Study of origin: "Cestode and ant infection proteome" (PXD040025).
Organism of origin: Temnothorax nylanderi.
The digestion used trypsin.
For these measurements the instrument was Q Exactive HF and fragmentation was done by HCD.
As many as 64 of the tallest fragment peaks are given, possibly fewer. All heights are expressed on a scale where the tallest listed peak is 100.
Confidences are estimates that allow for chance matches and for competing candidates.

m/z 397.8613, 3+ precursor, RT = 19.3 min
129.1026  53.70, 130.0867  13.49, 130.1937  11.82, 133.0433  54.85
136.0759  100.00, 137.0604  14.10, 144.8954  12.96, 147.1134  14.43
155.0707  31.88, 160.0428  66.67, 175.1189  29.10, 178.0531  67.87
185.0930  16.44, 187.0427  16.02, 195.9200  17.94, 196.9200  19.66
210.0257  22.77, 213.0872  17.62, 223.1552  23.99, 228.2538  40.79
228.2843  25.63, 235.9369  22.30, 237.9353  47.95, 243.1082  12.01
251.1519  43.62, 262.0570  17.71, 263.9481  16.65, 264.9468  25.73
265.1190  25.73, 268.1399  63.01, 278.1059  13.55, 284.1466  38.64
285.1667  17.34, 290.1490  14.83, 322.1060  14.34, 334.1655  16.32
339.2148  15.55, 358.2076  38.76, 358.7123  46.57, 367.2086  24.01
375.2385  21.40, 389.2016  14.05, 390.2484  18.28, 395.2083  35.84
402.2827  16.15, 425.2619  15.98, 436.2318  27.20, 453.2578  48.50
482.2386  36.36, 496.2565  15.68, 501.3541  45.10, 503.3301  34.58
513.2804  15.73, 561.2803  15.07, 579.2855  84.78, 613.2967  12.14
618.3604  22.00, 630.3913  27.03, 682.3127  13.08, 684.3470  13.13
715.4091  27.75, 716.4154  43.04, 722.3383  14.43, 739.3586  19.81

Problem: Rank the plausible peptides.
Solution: QRPAC(+57.02)PSGYR - 99%

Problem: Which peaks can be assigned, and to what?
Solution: [(175.1189, "y1"), (395.2083, "y3"), (482.2386, "y4"), (579.2855, "y5"), (290.1490, "y5^2+"), (285.1667, "b2"), (453.2578, "b4"), (613.2967, "b5"), (561.2803, "y5-H2O"), (268.1399, "b2-NH3"), (436.2318, "b4-NH3"), (425.2619, "a4"), (133.0433, "immonium C(cam)"), (136.0759, "immonium Y")]

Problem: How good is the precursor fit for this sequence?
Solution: The m/z should be 397.8611 in theory, so the error is +0.5 ppm.

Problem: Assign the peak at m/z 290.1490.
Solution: You are looking at y5^2+ at m/z 290.1490, which corresponds to the last 5 residues (PSGYR), charge 2+.

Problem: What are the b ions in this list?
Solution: b2, b4 and b5.

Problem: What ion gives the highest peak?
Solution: That peak, m/z 136.0759, is immonium Y: the immonium ion of tyrosine.